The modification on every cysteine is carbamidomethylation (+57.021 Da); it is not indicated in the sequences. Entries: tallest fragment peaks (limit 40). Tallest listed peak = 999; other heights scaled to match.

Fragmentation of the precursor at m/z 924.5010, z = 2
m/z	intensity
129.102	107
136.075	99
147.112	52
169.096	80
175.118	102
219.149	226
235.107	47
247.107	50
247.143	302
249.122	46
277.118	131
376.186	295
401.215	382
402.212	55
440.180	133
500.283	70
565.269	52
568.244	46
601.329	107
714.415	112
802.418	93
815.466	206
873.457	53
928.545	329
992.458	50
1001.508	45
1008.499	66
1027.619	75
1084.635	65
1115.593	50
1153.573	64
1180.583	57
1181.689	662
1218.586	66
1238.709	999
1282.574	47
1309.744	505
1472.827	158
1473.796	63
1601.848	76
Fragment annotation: immonium Y at 136.075, y1 at 175.118, a2 at 219.149, int. YA at 235.107, b2 at 247.143, int. FE-CO at 249.122, int. FE at 277.118, b3 at 376.186, y3 at 401.215, int. FEY at 440.180, y4 at 500.283, y5 at 601.329, y6 at 714.415, y7 at 815.466, y8 at 928.545, y9 at 1027.619, y10 at 1084.635, y11 at 1181.689, y12 at 1238.709, y13 at 1309.744, y15 at 1601.848
First choice: VFEYAGPGVLTLTVPER (0.99)
PTMs: none; Calculated monoisotopic mass: 1846.9829 Da; Mass error: +2.5 ppm; Share of listed intensity explained: 80%; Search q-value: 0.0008; Observed mass: 1846.987 Da; Residues whose order the peaks leave open: V1-F2, P15-E16

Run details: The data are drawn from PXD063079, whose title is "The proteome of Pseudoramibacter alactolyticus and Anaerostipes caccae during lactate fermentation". Species in the dataset: Anaerostipes caccae and Pseudoramibacter alactolyticus. Experimental condition: material: cells; time: mid-exponential phase. Enzymatic digestion was performed using trypsin. Instrument = Q Exactive; fragmentation = HCD.